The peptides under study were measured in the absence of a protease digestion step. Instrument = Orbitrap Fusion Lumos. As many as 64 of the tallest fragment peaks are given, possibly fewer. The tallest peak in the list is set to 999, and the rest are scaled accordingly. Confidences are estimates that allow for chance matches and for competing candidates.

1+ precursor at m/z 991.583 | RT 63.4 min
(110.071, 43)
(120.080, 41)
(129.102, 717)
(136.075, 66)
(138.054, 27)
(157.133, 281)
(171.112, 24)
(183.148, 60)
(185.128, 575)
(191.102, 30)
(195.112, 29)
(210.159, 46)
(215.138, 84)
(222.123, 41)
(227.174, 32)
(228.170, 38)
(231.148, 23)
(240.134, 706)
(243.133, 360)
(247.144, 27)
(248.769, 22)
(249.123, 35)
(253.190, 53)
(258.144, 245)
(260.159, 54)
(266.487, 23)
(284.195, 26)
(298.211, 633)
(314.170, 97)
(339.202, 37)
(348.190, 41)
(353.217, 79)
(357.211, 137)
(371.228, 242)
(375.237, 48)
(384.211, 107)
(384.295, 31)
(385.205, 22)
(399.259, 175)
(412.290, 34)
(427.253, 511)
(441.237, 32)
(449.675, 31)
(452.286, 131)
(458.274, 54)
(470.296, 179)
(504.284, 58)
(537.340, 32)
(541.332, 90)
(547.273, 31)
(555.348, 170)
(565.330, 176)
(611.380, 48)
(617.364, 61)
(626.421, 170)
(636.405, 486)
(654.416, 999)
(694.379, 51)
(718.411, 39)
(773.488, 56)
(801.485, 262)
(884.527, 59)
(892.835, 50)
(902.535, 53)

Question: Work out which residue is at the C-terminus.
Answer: Residue: alanine (A).

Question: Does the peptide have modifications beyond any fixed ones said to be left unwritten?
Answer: None to report.

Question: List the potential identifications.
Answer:
* AILEKVFTA - 99%

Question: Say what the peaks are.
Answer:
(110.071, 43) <n/a>
(120.080, 41) <Imm-F>
(129.102, 717) <n/a>
(136.075, 66) <n/a>
(138.054, 27) <n/a>
(157.133, 281) <a2>
(171.112, 24) <n/a>
(183.148, 60) <n/a>
(185.128, 575) <b2>
(191.102, 30) <y2>
(195.112, 29) <n/a>
(210.159, 46) <n/a>
(215.138, 84) <LE-CO internal>
(222.123, 41) <n/a>
(227.174, 32) <IL internal>
(228.170, 38) <KV internal>
(231.148, 23) <n/a>
(240.134, 706) <EK-H2O internal>
(243.133, 360) <LE internal>
(247.144, 27) <VF internal>
(248.769, 22) <n/a>
(249.123, 35) <FT internal>
(253.190, 53) <n/a>
(258.144, 245) <EK internal>
(260.159, 54) <n/a>
(266.487, 23) <n/a>
(284.195, 26) <n/a>
(298.211, 633) <b3>
(314.170, 97) <n/a>
(339.202, 37) <EKV-H2O internal>
(348.190, 41) <VFT internal>
(353.217, 79) <LEK-H2O internal>
(357.211, 137) <EKV internal>
(371.228, 242) <LEK internal>
(375.237, 48) <KVF internal>
(384.211, 107) <n/a>
(384.295, 31) <n/a>
(385.205, 22) <n/a>
(399.259, 175) <a4>
(412.290, 34) <n/a>
(427.253, 511) <b4>
(441.237, 32) <n/a>
(449.675, 31) <n/a>
(452.286, 131) <n/a>
(458.274, 54) <n/a>
(470.296, 179) <LEKV internal>
(504.284, 58) <n/a>
(537.340, 32) <b5-H2O>
(541.332, 90) <n/a>
(547.273, 31) <n/a>
(555.348, 170) <b5>
(565.330, 176) <y5>
(611.380, 48) <n/a>
(617.364, 61) <n/a>
(626.421, 170) <a6>
(636.405, 486) <b6-H2O>
(654.416, 999) <b6>
(694.379, 51) <y6>
(718.411, 39) <n/a>
(773.488, 56) <a7>
(801.485, 262) <b7>
(884.527, 59) <b8-H2O>
(892.835, 50) <n/a>
(902.535, 53) <b8>

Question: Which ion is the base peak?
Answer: The ion at m/z 654.416 is b6, corresponding to the first 6 residues (AILEKV), charge 1+.

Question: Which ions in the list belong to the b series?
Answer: b2, b3, b4, b5, b6, b7 and b8.